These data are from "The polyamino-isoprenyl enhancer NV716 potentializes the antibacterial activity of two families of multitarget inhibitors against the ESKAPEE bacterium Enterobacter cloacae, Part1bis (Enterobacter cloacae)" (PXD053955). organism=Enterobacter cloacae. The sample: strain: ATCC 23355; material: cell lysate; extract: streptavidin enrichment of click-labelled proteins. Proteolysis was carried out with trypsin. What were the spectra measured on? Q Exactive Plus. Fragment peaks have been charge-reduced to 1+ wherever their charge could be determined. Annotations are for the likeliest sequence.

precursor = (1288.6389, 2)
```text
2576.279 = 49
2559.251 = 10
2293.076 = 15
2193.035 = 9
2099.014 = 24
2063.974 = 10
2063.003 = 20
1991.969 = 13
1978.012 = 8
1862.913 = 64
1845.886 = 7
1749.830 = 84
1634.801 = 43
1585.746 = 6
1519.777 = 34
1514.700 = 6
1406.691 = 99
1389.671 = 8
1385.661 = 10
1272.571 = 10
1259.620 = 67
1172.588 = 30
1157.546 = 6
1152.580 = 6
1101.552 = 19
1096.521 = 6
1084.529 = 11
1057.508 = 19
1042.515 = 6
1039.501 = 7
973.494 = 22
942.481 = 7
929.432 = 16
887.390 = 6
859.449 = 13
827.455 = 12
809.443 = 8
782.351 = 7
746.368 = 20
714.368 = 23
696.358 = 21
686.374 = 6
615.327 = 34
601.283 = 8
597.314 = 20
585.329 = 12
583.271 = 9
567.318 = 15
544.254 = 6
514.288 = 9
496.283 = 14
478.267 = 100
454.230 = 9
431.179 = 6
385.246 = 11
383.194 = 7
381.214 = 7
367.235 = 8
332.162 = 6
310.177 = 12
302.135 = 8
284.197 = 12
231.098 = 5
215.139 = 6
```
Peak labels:
310.177  y2
381.214  y3
478.267  y4
615.327  y5
746.368  y6
859.449  y7
973.494  y8
1101.552  y9
1172.588  y10
1259.620  y11
1406.691  y12
1519.777  y13
1634.801  y14
1749.830  y15
1862.913  y16
1991.969  y17
2063.003  y18
1096.521  y19++
2293.076  y20
284.197  b3
385.246  b4
514.288  b5
585.329  b6
714.368  b7
827.455  b8
942.481  b9
1057.508  b10
2099.014  b19
1084.529  y9-NH3
1389.671  y12-NH3
1845.886  y16-NH3
367.235  b4-H2O
496.283  b5-H2O
567.318  b6-H2O
696.358  b7-H2O
809.443  b8-H2O
1039.501  b10-H2O
1152.580  b11-H2O
686.374  a7
2576.279  precursor
215.139  internal LT
231.098  internal TE
302.135  internal TEA
332.162  internal PAY
431.179  internal TEAE
Proposed sequence: GLLTEAELDDIFSAQNLMHPAYK, 0.99
Modified residues: none; Precursor error: +0.2 ppm; Share of listed intensity explained: 86%; Cleavages seen: 19 of 22; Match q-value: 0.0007; Neutral mass: 2575.263 Da; Residues whose order the peaks leave open: G1-L3, Y22-K23